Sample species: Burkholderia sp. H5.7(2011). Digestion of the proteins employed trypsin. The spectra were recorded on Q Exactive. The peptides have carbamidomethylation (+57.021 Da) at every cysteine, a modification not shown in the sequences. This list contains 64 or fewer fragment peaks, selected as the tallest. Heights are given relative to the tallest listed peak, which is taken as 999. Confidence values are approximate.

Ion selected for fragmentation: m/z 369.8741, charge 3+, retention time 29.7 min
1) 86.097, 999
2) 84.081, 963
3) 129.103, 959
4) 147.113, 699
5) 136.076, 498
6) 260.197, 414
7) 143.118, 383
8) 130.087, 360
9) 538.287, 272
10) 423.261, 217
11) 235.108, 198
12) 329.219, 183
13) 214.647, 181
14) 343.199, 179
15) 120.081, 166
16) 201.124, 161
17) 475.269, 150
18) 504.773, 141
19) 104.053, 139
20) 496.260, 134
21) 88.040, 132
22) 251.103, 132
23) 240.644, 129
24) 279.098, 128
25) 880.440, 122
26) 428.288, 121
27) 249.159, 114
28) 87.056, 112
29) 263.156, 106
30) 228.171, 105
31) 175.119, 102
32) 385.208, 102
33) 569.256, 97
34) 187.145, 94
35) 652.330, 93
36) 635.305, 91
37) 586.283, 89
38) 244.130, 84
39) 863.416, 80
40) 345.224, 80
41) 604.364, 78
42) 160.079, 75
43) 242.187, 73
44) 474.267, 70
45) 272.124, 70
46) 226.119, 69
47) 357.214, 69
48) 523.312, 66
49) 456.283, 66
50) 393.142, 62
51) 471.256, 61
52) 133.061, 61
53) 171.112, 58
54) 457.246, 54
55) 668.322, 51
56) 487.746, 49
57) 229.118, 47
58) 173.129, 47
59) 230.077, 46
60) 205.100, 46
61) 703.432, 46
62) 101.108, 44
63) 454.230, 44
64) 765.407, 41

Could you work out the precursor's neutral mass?
Result 1106.600 Da; calc: (m/z − 1.00728) × 3.

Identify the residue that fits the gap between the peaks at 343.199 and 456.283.
Gap: 113.084 | Match: leucine or isoleucine (L/I) | Residue mass: 113.084

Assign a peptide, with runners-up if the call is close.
{"VKDINDYLK": "confident"}

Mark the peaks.
84.081 = imm K-NH3, 86.097 = imm L/I, 87.056 = imm N, 88.040 = imm D, 101.108 = imm K, 129.103 = y1-H2O, 130.087 = y1-NH3, 136.076 = imm Y, 147.113 = y1, 201.124 = int. DI-CO, 228.171 = b2, 229.118 = int. DI, 230.077 = int. ND, 242.187 = y2-H2O, 244.130 = int. KD, 251.103 = int. DY-CO, 260.197 = y2, 279.098 = int. DY, 343.199 = b3, 357.214 = int. KDI, 393.142 = int. NDY, 423.261 = y3, 428.288 = a4, 456.283 = b4, 471.256 = int. KDIN, 496.260 = y8-NH3++, 504.773 = y8++, 538.287 = y4, 635.305 = y5-NH3, 652.330 = y5, 668.322 = b6-NH3, 765.407 = y6, 863.416 = y7-NH3, 880.440 = y7

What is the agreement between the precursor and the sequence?
Calculated m/z: 369.8730; error: +3.0 ppm.

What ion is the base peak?
The peak at m/z 86.097 comes from imm L/I, that is, the immonium ion of leucine or isoleucine.